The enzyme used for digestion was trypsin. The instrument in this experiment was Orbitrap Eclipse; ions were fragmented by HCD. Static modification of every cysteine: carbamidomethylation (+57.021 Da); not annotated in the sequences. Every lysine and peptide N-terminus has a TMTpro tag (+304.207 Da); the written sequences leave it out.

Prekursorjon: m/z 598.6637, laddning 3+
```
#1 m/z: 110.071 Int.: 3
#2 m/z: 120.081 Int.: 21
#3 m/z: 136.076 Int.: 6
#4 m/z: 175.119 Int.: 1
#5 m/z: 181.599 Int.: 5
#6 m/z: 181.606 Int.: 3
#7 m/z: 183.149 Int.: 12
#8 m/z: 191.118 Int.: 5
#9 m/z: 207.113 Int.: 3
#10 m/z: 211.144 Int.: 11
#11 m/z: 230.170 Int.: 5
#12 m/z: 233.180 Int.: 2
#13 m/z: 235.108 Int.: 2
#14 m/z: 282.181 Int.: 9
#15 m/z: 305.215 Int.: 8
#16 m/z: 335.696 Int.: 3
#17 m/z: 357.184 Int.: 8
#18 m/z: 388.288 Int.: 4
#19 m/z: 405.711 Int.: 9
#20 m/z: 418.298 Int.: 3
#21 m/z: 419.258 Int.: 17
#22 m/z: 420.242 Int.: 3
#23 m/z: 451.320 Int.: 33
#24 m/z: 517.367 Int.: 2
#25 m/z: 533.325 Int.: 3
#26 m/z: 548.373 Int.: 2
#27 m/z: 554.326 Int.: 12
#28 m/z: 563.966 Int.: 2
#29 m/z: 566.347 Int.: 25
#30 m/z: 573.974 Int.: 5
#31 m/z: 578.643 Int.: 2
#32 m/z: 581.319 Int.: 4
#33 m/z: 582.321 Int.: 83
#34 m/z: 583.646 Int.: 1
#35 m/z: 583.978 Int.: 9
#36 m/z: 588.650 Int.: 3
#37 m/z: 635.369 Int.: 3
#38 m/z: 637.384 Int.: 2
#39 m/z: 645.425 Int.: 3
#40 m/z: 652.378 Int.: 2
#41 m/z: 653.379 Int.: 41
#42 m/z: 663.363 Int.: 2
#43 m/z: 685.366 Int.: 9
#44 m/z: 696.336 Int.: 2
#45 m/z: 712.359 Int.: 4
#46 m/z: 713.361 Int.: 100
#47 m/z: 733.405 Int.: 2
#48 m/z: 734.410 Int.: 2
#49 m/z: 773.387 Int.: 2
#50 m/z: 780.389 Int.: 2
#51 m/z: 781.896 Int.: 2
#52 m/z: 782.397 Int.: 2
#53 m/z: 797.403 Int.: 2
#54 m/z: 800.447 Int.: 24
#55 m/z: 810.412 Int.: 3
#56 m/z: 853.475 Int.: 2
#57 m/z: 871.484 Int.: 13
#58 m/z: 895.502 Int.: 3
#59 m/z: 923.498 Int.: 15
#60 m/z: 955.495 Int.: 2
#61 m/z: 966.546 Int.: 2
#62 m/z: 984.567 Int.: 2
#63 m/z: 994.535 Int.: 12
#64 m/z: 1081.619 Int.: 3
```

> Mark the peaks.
{"713.361": "b3", "582.321": "b2", "653.379": "y3", "451.320": "y1", "566.347": "y2", "800.447": "y4", "120.081": "immonium F", "419.258": "b1", "923.498": "b5", "871.484": "y5", "994.535": "b6", "554.326": "a2", "183.149": "int PL-28", "211.144": "int PL", "282.181": "int PLA", "685.366": "a3", "305.215": "cleaved tag", "136.076": "immonium Y", "895.502": "a5", "810.412": "b4", "1081.619": "y7", "207.113": "int FS-28", "635.369": "y3-18", "984.567": "y6", "235.108": "int FS", "853.475": "y5-18", "966.546": "a6", "696.336": "b3-17"}

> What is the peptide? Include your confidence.
#1 NYMPLAFSDK, probability 0.99

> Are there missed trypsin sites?
Missed sites: 0.

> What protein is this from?
Isoform 2 of Dynactin subunit 4 (Dctn4, Q8CBY8-2), residues 172 to 181.

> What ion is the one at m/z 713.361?
m/z 713.361 is labelled b3, which refers to the first 3 residues (NYM), charge 1+.

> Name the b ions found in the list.
b1, b2, b3, b4, b5 and b6.